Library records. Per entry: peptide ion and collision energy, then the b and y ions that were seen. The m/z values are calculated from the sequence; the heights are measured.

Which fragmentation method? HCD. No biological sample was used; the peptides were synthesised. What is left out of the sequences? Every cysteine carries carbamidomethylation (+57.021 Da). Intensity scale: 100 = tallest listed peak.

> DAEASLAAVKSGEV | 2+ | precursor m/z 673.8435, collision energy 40
118.09	11	y1
187.07	100	b2
316.11	70	b3
387.15	17	b4
391.18	4	y4
474.18	6	b5
519.28	76	y5
587.27	3	b6
618.35	20	y6
658.30	2	b7
689.38	15	y7
760.42	13	y8
873.50	4	y9
960.54	3	y10

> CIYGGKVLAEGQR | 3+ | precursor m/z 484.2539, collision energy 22
175.12	3	y1
274.12	16	b2
337.19	1	y6++
360.20	3	y3
389.70	1	b7++
437.19	2	b3
446.24	2	b8++
481.76	1	b9++
489.24	5	y4
507.79	17	y10++
546.28	1	b10++
560.28	10	y5
589.32	100	y11++
645.86	4	y12++
673.36	6	y6
679.32	2	b6
772.43	2	y7
778.39	2	b7

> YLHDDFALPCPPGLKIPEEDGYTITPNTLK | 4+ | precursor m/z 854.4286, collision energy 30
147.11	8	y1
260.20	5	y2
265.12	3	b4++
361.24	9	y3
414.21	14	b3
431.69	2	b7++
475.29	4	y4
529.24	7	b4
536.76	2	b9++
572.34	82	y5
644.27	12	b5
673.39	72	y6
728.39	4	y20+++
786.47	40	y7
789.39	6	y14++
791.34	18	b6
845.93	2	y15++
862.37	86	b7
887.52	51	y8
919.47	3	b16++
948.46	11	b25+++
975.46	100	b8
1043.56	11	y19++
1050.58	6	y9
1072.51	2	b9
1092.08	50	y20++
1107.60	11	y10
1154.55	2	b20++
1183.06	3	b21++
1220.62	3	y22++
1222.63	7	y11
1232.54	15	b10
1351.67	2	y12
1577.77	18	y14
1818.95	2	y16

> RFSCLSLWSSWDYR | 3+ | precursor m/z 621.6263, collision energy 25
175.12	9	y1
338.18	21	y2
376.18	12	b6++
432.72	5	b7++
453.21	11	y3
500.22	12	y7++
525.76	26	b8++
551.24	13	b4
569.28	9	b9++
639.29	27	y4
664.32	13	b5
726.32	51	y5
751.36	36	b6
813.35	100	y6
864.44	97	b7
999.43	49	y7
1050.52	11	b8
1112.52	10	y8
1137.55	4	b9
1199.55	5	y9
1312.63	4	y10

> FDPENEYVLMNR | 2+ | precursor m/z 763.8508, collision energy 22
175.12	1	y1
263.10	4	b2
289.16	3	y2
360.16	1	b3
420.20	5	y3
489.20	1	b4
533.29	8	y4
603.24	1	b5
632.35	5	y5
632.80	100	y10++
690.32	3	y11++
732.28	3	b6
795.42	7	y6
895.35	1	b7
924.46	3	y7
994.42	3	b8
1038.50	5	y8
1107.50	1	b9
1167.55	1	y9
1238.54	1	b10
1264.60	5	y10
1352.58	1	b11
1379.63	1	y11

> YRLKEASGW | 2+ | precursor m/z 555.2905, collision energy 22
205.10	67	y1
262.12	82	y2
320.17	25	b2
349.15	39	y3
381.22	8	b6++
420.19	18	y4
424.73	48	b7++
433.26	11	b3
453.25	100	b8++
549.23	19	y5
561.35	55	b4
690.39	43	b5
761.43	54	b6
790.41	19	y7
848.46	48	b7
905.48	62	b8

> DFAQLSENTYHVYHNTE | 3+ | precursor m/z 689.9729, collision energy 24
148.06	12	y1
249.11	5	y2
263.10	67	b2
334.14	35	b3
363.15	2	y3
450.20	2	y7++
462.20	20	b4
500.21	9	y4
575.28	13	b5
639.28	7	y10++
663.27	8	y5
703.80	12	y11++
747.32	97	y12++
762.34	5	y6
803.86	100	y13++
867.89	41	y14++
899.40	7	y7
903.41	73	y15++
910.41	5	b15++

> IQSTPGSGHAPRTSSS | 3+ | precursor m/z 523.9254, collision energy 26
106.05	1	y1
193.08	1	y2
242.15	34	b2
317.66	1	y6++
329.18	3	b3
353.18	1	y7++
421.71	1	y8++
430.23	1	b4
433.21	1	b9++
450.22	1	y9++
468.73	1	b10++
493.74	1	y10++
517.26	1	b11++
522.25	1	y11++
527.28	1	b5
537.26	1	y5
570.77	52	y12++
621.30	10	y13++
634.32	6	y6
664.81	100	y14++
689.35	1	b14++
705.35	3	y7
728.84	14	y15++
732.86	1	b15++
842.41	1	y8
899.43	1	y9
986.47	1	y10
1043.49	1	y11
1140.54	2	y12

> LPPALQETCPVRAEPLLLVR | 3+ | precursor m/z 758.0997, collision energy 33
175.12	10	y1
211.14	17	b2
274.19	1	y2
308.20	2	b3
355.75	1	y6++
379.23	5	b4
387.27	1	y3
492.32	2	b5
500.36	1	y4
533.84	1	y9++
613.44	1	y5
620.38	1	b6
631.90	3	y11++
710.49	9	y6
711.92	3	y12++
749.42	1	b7
762.44	11	y13++
781.90	1	b14++
826.96	12	y14++
830.43	1	b15++
839.53	1	y7
886.97	1	b16++
890.99	18	y15++
910.57	2	y8
943.51	1	b17++
947.53	14	y16++
983.05	15	y17++
1031.58	100	y18++
1080.10	3	y19++

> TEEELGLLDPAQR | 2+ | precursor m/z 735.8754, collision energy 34
175.12	31	y1
231.10	23	b2
303.18	3	y2
360.14	11	b3
471.27	100	y4
489.18	11	b4
586.29	14	y5
699.38	23	y6
812.46	6	y7
869.48	45	y8
982.57	15	y9
1111.61	8	y10
1240.65	8	y11

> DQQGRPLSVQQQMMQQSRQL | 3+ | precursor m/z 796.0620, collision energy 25
132.10	15	y1
244.09	43	b2
416.26	22	y3
491.26	23	b9++
503.29	72	y4
555.29	23	b10++
585.27	26	b5
619.32	54	b11++
631.35	65	y5
683.35	94	b12++
748.87	70	b13++
759.41	100	y6
814.39	23	b14++
882.44	41	b8
890.45	96	y7
981.51	71	b9
1008.02	25	y17++
1021.49	85	y8
1064.01	68	b18++
1072.05	39	y18++
1109.57	51	b10
1149.55	34	y9

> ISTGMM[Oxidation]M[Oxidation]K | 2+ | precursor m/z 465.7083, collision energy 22
147.11	5	y1
201.12	60	b2
286.62	1	y4++
294.15	3	y2
302.17	1	b3
315.13	1	y5++
365.65	31	y6++
409.17	14	y7++
441.18	1	y3
572.22	3	y4
629.25	24	y5
730.29	100	y6
784.30	3	b7
817.33	91	y7

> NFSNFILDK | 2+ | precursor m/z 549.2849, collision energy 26
147.11	5	y1
262.12	22	b2
262.14	5	y2
349.15	7	b3
375.22	15	y3
418.73	1	y7++
488.31	8	y4
492.26	7	y8++
610.26	2	b5
635.38	8	y5
723.35	1	b6
749.42	19	y6
836.45	100	y7
983.52	5	y8